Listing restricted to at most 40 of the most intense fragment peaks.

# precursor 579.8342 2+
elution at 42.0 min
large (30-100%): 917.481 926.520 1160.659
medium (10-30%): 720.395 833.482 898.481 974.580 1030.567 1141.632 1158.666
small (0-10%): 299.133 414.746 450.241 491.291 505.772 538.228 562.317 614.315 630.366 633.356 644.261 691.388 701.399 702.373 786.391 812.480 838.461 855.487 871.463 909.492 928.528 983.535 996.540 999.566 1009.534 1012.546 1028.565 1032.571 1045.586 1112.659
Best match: KIFRYFATL
Chance of being right: 0.99
Other candidates: none in contention
Modified residues: none
Chemical formula: C58H87N13O12
Precursor error: -5.1 ppm
Backbone bonds with an ion: 5 of 8
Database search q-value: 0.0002
From protein: Calcium uptake protein 1, mitochondrial (MICU1, Q9BPX6)
Taxon: Homo sapiens
Precursor neutral mass: 1157.654 Da
Residues whose order the peaks leave open: F3-R4, Y5-F6, T8-L9
Ion assignments: 450.241 y7-H2O++, 505.772 b8-NH3++, 614.315 y5, 691.388 b5-NH3, 838.461 b6-NH3, 855.487 b6, 909.492 b7-NH3, 917.481 y7, 926.520 b7, 1030.567 y8, 1158.666 precursor

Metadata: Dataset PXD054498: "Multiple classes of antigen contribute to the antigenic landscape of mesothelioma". The sample material stems from Homo sapiens. Pleural effusion cells lysed; HLA class I complexes immunoprecipitated with W6/32 on Protein A resin, eluted with 10% acetic acid, filtered through a 5 kDa cutoff; Evosep One Whisper 20 SPD, timsTOF Pro 2 DDA with iRT peptides. Conditions of this sample: material: pleural effusion cells; clinical group: epithelioid malignant pleural mesothelioma; extract: HLA class I peptides (W6/32 immunoprecipitation). Keep in mind that nobody digested this sample with a protease before measuring it. The data come from Bruker Daltonics timsTOF series.